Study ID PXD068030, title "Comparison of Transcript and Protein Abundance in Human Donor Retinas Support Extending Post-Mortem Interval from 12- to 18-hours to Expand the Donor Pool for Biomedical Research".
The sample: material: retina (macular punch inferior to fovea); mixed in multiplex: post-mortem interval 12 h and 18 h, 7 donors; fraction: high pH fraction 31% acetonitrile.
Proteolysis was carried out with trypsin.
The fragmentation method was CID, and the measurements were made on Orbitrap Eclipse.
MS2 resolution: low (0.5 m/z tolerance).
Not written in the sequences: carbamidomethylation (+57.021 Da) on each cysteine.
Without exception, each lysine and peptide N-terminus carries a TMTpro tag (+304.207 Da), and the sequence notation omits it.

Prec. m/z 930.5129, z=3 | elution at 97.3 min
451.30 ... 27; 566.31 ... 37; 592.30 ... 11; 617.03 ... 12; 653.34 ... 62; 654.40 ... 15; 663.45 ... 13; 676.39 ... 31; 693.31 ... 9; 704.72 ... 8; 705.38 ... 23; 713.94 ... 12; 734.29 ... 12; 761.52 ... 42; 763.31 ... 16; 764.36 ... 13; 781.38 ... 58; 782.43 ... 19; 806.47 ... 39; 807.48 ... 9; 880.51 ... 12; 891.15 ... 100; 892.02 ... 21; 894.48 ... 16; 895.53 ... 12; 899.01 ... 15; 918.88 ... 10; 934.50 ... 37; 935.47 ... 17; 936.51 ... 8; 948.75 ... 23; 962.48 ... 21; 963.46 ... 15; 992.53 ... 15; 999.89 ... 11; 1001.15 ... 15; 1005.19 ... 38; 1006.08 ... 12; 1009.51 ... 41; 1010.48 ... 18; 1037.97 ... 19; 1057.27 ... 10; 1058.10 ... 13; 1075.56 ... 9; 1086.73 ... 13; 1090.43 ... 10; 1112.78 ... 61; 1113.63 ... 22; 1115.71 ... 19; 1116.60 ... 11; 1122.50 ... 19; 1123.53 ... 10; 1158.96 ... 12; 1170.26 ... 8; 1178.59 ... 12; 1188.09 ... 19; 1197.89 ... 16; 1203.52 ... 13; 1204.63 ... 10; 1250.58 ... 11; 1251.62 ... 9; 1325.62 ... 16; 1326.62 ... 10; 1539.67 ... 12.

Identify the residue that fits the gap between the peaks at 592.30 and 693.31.
They sit 101.01 apart, and that matches threonine (T) (residue mass 101.05).

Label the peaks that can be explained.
{"y1": 451.30, "y2": 566.31, "y3": 653.34, "y4": 781.38, "y5": 894.48, "y6": 1009.51, "y7": 1122.50, "y8": 1250.58, "b3": 592.30, "b4": 693.31, "b6": 934.50, "b9": 1325.62, "b9^2": 663.45, "b10^2": 713.94, "b11": 1539.67, "b13^2": 891.15, "b14^2": 948.75, "b15^2": 1005.19, "b17^2": 1112.78, "b18^2": 1170.26, "b11-H2O^2": 761.52, "b5 or y11^2": 806.47, "y14^2 or y6-NH3": 992.53, "b8 or y18^2": 1178.59, "y3+i": 654.40, "y4+i": 782.43, "b6+i": 935.47, "y6+i": 1010.48, "y7+i": 1123.53, "y8+i": 1251.62, "b9+i": 1326.62}

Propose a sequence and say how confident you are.
ESATLQPFFTLQLDIQSDK (confidence 99%)

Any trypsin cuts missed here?
Missed sites: 0.

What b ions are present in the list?
b3, b4, b6, b9, b10, b11, b13, b14, b15, b17 and b18.